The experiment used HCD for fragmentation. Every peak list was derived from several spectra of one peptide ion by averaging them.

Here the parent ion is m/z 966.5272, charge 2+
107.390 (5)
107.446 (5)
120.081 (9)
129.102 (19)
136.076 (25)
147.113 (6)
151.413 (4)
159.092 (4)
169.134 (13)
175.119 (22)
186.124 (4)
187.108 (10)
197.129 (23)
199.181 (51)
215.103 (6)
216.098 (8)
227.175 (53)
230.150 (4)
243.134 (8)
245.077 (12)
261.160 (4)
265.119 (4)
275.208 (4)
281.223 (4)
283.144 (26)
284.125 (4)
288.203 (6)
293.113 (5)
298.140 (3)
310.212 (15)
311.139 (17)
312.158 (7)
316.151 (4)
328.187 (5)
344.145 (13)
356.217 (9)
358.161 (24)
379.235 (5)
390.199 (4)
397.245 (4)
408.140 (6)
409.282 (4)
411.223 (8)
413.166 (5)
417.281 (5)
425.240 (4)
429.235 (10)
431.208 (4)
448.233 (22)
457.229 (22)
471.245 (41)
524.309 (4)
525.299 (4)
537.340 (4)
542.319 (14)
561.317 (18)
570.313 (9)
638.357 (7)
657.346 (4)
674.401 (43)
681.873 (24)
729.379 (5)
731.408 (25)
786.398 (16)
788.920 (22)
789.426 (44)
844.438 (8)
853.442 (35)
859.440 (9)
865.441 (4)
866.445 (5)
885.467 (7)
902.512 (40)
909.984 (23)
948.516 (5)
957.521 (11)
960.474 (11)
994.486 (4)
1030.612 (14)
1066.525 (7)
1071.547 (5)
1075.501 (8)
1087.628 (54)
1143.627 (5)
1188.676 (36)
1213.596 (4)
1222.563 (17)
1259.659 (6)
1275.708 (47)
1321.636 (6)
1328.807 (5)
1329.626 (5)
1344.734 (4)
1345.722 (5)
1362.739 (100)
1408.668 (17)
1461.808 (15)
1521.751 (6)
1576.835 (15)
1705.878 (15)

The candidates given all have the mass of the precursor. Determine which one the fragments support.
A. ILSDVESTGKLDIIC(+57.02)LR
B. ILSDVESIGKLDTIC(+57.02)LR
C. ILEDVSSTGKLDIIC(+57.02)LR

Option C. b and y ions that find a matching peak: 19 for A, 13 for B and 27 for C.

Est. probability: 0.99
Assigned peaks:
m/z 175.119: y1
m/z 186.124: GK internal
m/z 187.108: VS internal
m/z 199.181: a2
m/z 215.103: DV internal
m/z 227.175: b2
m/z 243.134: LE internal
m/z 245.077: ED internal
m/z 288.203: y2
m/z 344.145: EDV internal
m/z 356.217: b3
m/z 358.161: LED internal
m/z 431.208: y3-NH3
m/z 448.233: y3
m/z 457.229: LEDV internal
m/z 471.245: b4
m/z 542.319: a5
m/z 561.317: y4
m/z 570.313: b5
m/z 638.357: y11^2+
m/z 657.346: b6
m/z 674.401: y5
m/z 681.873: y12^2+
m/z 731.408: y13^2+
m/z 788.920: y14^2+
m/z 789.426: y6
m/z 844.438: y15-H2O^2+
m/z 853.442: y15^2+
m/z 902.512: y7
m/z 909.984: y16^2+
m/z 957.521: prec-H2O^2+
m/z 1030.612: y8
m/z 1087.628: y9
m/z 1143.627: b11
m/z 1188.676: y10
m/z 1275.708: y11
m/z 1344.734: y12-H2O
m/z 1345.722: y12-NH3
m/z 1362.739: y12
m/z 1461.808: y13
m/z 1576.835: y14
m/z 1705.878: y15